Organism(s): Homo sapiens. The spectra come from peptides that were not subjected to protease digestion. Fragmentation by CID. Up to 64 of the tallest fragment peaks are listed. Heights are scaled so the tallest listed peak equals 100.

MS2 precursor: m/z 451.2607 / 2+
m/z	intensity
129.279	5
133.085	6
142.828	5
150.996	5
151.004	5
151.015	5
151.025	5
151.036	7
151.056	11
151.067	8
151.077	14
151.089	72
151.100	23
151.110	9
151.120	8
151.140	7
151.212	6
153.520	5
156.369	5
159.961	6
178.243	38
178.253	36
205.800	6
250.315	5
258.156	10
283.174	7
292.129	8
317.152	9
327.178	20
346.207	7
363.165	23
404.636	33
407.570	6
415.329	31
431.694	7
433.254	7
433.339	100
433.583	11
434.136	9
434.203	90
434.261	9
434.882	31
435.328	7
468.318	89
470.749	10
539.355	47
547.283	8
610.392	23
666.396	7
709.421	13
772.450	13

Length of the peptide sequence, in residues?
It has 9 residues.

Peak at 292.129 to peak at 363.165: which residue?
The match is alanine (A): gap 71.036, residue mass 71.037.

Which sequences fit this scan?
AVLALAASW (prob. 0.98)

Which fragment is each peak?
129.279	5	?
133.085	6	?
142.828	5	?
150.996	5	?
151.004	5	?
151.015	5	?
151.025	5	?
151.036	7	?
151.056	11	?
151.067	8	?
151.077	14	?
151.089	72	?
151.100	23	?
151.110	9	?
151.120	8	?
151.140	7	?
151.212	6	?
153.520	5	?
156.369	5	?
159.961	6	?
178.243	38	?
178.253	36	?
205.800	6	?
250.315	5	?
258.156	10	?
283.174	7	?
292.129	8	y2
317.152	9	?
327.178	20	?
346.207	7	?
363.165	23	y3
404.636	33	?
407.570	6	?
415.329	31	?
431.694	7	?
433.254	7	?
433.339	100	?
433.583	11	?
434.136	9	?
434.203	90	y4
434.261	9	?
434.882	31	?
435.328	7	?
468.318	89	b5
470.749	10	?
539.355	47	b6
547.283	8	y5
610.392	23	b7
666.396	7	?
709.421	13	?
772.450	13	?

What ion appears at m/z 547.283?
m/z 547.283 is identified as y5, representing the last 5 residues (LAASW), charge 1+.

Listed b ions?
b5, b6 and b7.

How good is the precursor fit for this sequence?
By calculation the m/z is 451.2607, which means an error of -0.1 ppm.